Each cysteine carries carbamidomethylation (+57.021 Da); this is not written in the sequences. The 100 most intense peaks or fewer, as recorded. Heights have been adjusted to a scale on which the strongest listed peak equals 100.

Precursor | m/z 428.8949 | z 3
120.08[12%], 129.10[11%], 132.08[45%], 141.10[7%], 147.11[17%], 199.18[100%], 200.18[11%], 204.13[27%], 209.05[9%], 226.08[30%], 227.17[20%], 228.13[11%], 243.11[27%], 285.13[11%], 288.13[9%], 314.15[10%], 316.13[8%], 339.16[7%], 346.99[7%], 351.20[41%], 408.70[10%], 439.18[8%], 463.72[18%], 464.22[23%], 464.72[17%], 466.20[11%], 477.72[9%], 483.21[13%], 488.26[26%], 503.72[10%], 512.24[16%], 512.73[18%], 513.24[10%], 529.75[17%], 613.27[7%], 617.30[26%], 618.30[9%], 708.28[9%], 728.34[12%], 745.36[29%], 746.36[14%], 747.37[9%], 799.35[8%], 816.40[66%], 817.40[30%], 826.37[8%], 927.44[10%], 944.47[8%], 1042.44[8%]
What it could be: {"LLNQAQEHFGK": 0.99}
Mods: none; Precursor error: +0.5 ppm; Intensity explained: 70%; Cleavages seen: 8 of 10; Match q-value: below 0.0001; Source protein: Serotransferrin (TF, P02787); Specificity: one end was not made by the enzyme
Fragment matches: 199.18 [a2+]; 816.40 [y7+]; 351.20 [y3+]; 817.40 [y7+ 13C]; 745.36 [y6+]; 243.11 [NQ internal]; 204.13 [y2+]; 488.26 [y4+]; 617.30 [y5+]; 464.22 [y8-NH3++]; 227.17 [b2+]; 463.72 [y8-H2O++]; 529.75 [y9++]; 147.11 [y1+]; 464.72 [y8-NH3++ 13C]; 746.36 [y6+ 13C]; 728.34 [y6-NH3+]; 120.08 [imm(F)]; 466.20 [AQEH internal]; 129.10 [y1-H2O+]; 200.18 [a2+ 13C]; 228.13 [LN internal]; 285.13 [HF internal]; 314.15 [NQA internal]; 408.70 [y7++]; 618.30 [y5+ 13C]; 747.37 [y6+ 13C2]

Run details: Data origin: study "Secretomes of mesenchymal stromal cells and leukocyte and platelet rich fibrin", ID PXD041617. The sample was prepared from Homo sapiens. Sample details: material: L-PRF conditioned medium; extract: conditioned medium, 3 kDa ultrafiltration. The digesting enzyme was trypsin. MS2 spectra: HCD, acquired on LTQ Orbitrap Elite.